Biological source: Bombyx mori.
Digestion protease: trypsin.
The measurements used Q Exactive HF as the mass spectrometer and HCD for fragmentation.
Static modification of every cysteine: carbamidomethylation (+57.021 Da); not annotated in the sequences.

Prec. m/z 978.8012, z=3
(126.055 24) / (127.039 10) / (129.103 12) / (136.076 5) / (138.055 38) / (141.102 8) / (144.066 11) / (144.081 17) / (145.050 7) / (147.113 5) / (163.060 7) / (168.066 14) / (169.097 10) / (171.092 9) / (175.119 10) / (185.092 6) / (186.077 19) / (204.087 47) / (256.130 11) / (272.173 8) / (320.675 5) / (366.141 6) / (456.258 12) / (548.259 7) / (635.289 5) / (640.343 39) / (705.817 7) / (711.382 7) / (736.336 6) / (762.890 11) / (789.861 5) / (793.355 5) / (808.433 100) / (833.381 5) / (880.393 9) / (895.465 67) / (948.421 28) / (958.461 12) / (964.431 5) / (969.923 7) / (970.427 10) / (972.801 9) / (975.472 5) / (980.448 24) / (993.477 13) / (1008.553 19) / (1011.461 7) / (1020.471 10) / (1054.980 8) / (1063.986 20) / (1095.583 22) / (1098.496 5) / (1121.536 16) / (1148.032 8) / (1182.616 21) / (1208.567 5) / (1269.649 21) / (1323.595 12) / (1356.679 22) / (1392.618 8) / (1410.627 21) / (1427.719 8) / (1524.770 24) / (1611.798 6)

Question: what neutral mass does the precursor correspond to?
The neutral mass is 2933.382 Da, from (m/z − 1.00728) × 3.

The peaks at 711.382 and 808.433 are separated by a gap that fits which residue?
Gap 97.051: proline (P), residue mass 97.053.

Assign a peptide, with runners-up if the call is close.
GPQHQSTGSLQSDSPASSSSLSPAPSPSPR
Posterior probability: 0.99
Other contenders: -

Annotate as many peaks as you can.
- 175.119: y1 +R
- 272.173: y2 +P
- 456.258: y4 +PS
- 640.343: y6 +PS
- 320.675: y6^2
- 711.382: y7 +A
- 808.433: y8 +P
- 895.465: y9 +S
- 1008.553: y10 +L
- 1095.583: y11 +S
- 1182.616: y12 +S
- 1269.649: y13 +S
- 1356.679: y14 +S
- 1427.719: y15 +A
- 1524.770: y16 +P
- 762.890: y16^2
- 1611.798: y17 +S
- 548.259: b5
- 635.289: b6 +S
- 736.336: b7 +T
- 793.355: b8 +G
- 880.393: b9 +S
- 993.477: b10 +L
- 1121.536: b11 +Q
- 1208.567: b12 +S
- 1323.595: b13 +D
- 1410.627: b14 +S
- 705.817: b14^2
- 789.861: b16^2 +PA
- 833.381: b17^2 +S
- 1020.471: b21^2
- 1063.986: b22^2 +S
- 1148.032: b24^2 +PA
- 975.472: b10-18
- 1392.618: b14-18
- 1011.461: b21-18^2
- 1054.980: b22-18^2
- 972.801: precursor-18^3
- 141.102: internal-PA-28
- 169.097: internal-PA
- 185.092: internal-SP
- 256.130: internal-SPA

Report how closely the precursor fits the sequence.
Expected m/z 978.7990; deviation +2.3 ppm.

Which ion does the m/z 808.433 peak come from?
It is y8 at m/z 808.433: the last 8 residues (PAPSPSPR), charge 1+.